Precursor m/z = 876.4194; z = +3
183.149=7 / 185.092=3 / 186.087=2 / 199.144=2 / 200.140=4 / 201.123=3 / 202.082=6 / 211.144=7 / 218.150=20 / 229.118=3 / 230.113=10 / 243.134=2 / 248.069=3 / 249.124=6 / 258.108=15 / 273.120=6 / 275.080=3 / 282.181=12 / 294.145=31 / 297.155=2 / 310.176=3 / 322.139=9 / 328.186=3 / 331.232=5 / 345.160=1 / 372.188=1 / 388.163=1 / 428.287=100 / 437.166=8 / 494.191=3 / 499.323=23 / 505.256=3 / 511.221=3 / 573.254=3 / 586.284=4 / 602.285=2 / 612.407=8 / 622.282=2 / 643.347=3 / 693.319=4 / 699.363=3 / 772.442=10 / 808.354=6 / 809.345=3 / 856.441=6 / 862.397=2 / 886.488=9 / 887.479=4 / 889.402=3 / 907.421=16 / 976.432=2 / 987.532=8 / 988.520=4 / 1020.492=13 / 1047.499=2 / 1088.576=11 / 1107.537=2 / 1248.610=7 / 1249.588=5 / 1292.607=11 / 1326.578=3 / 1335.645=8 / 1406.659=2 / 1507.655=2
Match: [+57.0215]-TYDGKADVISNASC[+57.0215]TTNC[+57.0215]LAPLAK
Confidence: 70%
Neutral mass: 2626.236 Da
Peak annotations:
183.149=7 [internal-PL-CO] / 185.092=3 [?] / 186.087=2 [internal-NA] / 199.144=2 [?] / 200.140=4 [y2-H2O] / 201.123=3 [y2-NH3] / 202.082=6 [internal-SN] / 211.144=7 [internal-PL] / 218.150=20 [y2] / 229.118=3 [?] / 230.113=10 [?] / 243.134=2 [?] / 248.069=3 [internal-SC[+57.0215]] / 249.124=6 [?] / 258.108=15 [?] / 273.120=6 [internal-SNA] / 275.080=3 [internal-NC[+57.0215]] / 282.181=12 [internal-LAP] / 294.145=31 [a2] / 297.155=2 [?] / 310.176=3 [?] / 322.139=9 [b2] / 328.186=3 [internal-DVI] / 331.232=5 [y3] / 345.160=1 [internal-C[+57.0215]LA] / 372.188=1 [internal-DGKA] / 388.163=1 [internal-NC[+57.0215]L] / 428.287=100 [y4] / 437.166=8 [b3] / 494.191=3 [b4] / 499.323=23 [y5] / 505.256=3 [?] / 511.221=3 [?] / 573.254=3 [?] / 586.284=4 [?] / 602.285=2 [b11-H2O(2+)] / 612.407=8 [y6] / 622.282=2 [b5] / 643.347=3 [?] / 693.319=4 [b6] / 699.363=3 [?] / 772.442=10 [y7] / 808.354=6 [b7] / 809.345=3 [?] / 856.441=6 [?] / 862.397=2 [b16-H2O(2+)] / 886.488=9 [y8] / 887.479=4 [?] / 889.402=3 [b8-H2O] / 907.421=16 [b8] / 976.432=2 [?] / 987.532=8 [y9] / 988.520=4 [?] / 1020.492=13 [b9] / 1047.499=2 [?] / 1088.576=11 [y10] / 1107.537=2 [b10] / 1248.610=7 [y11] / 1249.588=5 [?] / 1292.607=11 [b12] / 1326.578=3 [?] / 1335.645=8 [y12] / 1406.659=2 [y13] / 1507.655=2 [?]

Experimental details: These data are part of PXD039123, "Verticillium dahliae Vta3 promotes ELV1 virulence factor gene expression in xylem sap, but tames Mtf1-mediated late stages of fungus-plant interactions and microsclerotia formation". organism=Verticillium dahliae JR2. Sample details: strain: JR2; material: mycelium; medium: potato dextrose medium; time: 5 days growth; extract: GFP-Trap pull-down eluate. The enzyme used for digestion was trypsin. Recorded on Q Exactive HF. Peaks come from MaxQuant's processed lists, in which most multiply charged fragments are given as 1+.